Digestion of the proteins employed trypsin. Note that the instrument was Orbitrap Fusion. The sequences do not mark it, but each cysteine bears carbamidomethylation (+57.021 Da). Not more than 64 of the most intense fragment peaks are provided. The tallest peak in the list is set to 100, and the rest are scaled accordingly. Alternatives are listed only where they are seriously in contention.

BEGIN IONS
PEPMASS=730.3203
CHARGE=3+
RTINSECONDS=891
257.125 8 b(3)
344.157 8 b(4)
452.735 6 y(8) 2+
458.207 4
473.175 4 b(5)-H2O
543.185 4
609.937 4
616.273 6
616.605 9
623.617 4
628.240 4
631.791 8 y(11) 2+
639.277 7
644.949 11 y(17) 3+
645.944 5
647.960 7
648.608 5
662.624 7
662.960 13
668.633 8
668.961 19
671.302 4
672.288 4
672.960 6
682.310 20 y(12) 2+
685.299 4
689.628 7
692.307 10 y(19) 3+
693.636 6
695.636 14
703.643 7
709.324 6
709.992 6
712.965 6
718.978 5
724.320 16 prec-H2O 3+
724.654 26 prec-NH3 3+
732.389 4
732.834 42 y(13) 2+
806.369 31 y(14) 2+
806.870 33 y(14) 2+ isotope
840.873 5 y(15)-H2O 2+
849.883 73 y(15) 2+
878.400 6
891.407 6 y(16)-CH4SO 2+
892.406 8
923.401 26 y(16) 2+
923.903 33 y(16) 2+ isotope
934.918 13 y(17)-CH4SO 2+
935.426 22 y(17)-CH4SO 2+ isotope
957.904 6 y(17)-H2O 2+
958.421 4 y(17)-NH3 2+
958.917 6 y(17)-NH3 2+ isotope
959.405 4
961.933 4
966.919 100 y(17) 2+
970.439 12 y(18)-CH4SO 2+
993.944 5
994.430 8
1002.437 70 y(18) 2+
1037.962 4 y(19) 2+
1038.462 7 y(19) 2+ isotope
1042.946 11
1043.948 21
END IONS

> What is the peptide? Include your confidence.
NAASM[+15.9949]SFTTNEDTGANETRR, probability 0.99